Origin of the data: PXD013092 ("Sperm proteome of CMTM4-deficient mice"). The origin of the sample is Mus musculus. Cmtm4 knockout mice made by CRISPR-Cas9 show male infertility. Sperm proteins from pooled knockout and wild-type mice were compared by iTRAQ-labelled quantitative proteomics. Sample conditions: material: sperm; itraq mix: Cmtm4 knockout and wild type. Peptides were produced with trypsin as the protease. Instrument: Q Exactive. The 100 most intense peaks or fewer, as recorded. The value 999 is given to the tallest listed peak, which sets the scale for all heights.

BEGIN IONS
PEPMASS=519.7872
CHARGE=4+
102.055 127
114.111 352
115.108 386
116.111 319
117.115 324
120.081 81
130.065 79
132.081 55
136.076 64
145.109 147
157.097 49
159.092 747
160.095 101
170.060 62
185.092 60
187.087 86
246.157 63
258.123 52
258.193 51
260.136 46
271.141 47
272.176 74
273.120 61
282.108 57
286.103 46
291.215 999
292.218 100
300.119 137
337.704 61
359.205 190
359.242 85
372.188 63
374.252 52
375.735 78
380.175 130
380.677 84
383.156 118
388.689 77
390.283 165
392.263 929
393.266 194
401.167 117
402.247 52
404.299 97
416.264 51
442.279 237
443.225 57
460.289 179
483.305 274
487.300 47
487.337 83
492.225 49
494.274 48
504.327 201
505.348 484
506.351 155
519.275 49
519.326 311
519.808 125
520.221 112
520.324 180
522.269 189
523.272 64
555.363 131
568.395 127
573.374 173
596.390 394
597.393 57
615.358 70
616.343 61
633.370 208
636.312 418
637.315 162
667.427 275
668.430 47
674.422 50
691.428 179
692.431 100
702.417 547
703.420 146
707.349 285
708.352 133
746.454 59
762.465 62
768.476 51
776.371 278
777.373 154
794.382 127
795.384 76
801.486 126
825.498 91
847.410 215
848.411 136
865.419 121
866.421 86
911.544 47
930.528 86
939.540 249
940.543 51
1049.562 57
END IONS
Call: (+144.10)-TITLEVEPSDTIENVK(+144.10) (confident, 99%)
PTMs: an iTRAQ 4-plex tag on the N-terminus and an iTRAQ 4-plex tag on K16
Chemical formula: C85[13C]6H154N20[15N]2O32
Theoretical neutral mass: 2075.1242 Da
Intensity explained: 36%
Neutral mass: 2075.120 Da
Stretches of unproven order: S9-T11
Matched peaks:
- immonium E, 102.055
- reporter, 114.111
- reporter, 115.108
- reporter, 116.111
- reporter, 117.115
- cleaved tag, 145.109
- b1, 246.157
- internal-PSD-H2O, 282.108
- y1, 291.215
- y1 iso1, 292.218
- internal-PSD, 300.119
- b2, 359.242
- y2, 390.283
- internal-PSDT, 401.167
- b3-H2O, 442.279
- b3, 460.289
- y3-NH3, 487.300
- y3, 504.327
- b4-H2O, 555.363
- b4, 573.374
- y4-H2O, 615.358
- y4-NH3, 616.343
- y4, 633.370
- a5, 674.422
- b5, 702.417
- b5 iso1, 703.420
- y5, 746.454
- b6, 801.486
- b7, 930.528
- y8, 1049.562